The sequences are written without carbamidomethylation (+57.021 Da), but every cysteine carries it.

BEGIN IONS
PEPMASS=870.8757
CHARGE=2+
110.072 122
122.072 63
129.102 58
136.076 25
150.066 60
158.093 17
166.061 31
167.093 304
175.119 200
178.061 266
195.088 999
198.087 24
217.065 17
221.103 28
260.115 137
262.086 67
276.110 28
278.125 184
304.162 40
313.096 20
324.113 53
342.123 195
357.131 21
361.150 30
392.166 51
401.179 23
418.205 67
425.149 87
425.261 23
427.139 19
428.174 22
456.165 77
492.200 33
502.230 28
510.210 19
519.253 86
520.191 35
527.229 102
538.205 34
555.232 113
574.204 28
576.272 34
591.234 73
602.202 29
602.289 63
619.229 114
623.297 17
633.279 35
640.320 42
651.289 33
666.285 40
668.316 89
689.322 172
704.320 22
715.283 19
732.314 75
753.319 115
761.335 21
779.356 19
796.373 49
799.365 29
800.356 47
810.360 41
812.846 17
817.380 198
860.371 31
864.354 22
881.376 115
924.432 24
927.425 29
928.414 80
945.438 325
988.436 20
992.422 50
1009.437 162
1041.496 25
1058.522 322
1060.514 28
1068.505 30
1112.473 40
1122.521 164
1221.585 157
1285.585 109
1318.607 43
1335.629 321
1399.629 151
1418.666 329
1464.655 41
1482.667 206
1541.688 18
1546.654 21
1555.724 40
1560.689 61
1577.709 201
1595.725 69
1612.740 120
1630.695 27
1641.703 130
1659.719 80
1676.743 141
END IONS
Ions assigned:
immonium H	110.072
immonium Y	136.076
y1-NH3	158.093
a2	167.093
y1	175.119
b2	195.088
b3-CH4SO	278.125
y2	304.162
b3-H2O	324.113
b3	342.123
b4-CH4SO	392.166
y3-NH3	401.179
y3	418.205
internal-M[+15.9949]NY	425.149
a4	428.174
b4	456.165
y4-NH3	502.230
y4	519.253
b5-CH4SO	555.232
a5	591.234
b5-NH3	602.202
y5-CH4SO	602.289
b5	619.229
y5	666.285
b6-CH4SO	668.316
y6-CH4SO	689.322
a6	704.320
b6-NH3	715.283
b6	732.314
y6	753.319
b7-CH4SO	796.373
y7-CH4SO	817.380
b7	860.371
y7-NH3	864.354
y7	881.376
b8-CH4SO	924.432
y8-CH4SO	945.438
b8	988.436
y8	1009.437
y9-CH4SO	1058.522
y9	1122.521
y10-CH4SO	1221.585
y10	1285.585
y11-CH4SO	1335.629
y11	1399.629
y12-CH4SO	1482.667
y12	1546.654
Ranking:
1) GHM[+15.9949]NYLQQSM[+15.9949]TNER (almost certain, 99%)
Calculated mass: 1739.7356 Da
Error: +0.7 ppm
Cleavages seen: 12 of 13
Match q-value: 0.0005
Order taken from the database: G1-H2

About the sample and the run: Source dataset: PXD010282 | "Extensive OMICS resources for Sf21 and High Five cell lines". Organisms in this study: Spodoptera frugiperda and Trichoplusia ni. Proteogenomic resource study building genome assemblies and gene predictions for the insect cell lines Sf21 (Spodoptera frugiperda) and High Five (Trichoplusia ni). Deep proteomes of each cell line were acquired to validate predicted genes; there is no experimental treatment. Digest: trypsin. The software merged each recognised isotope cluster into one peak at charge 1.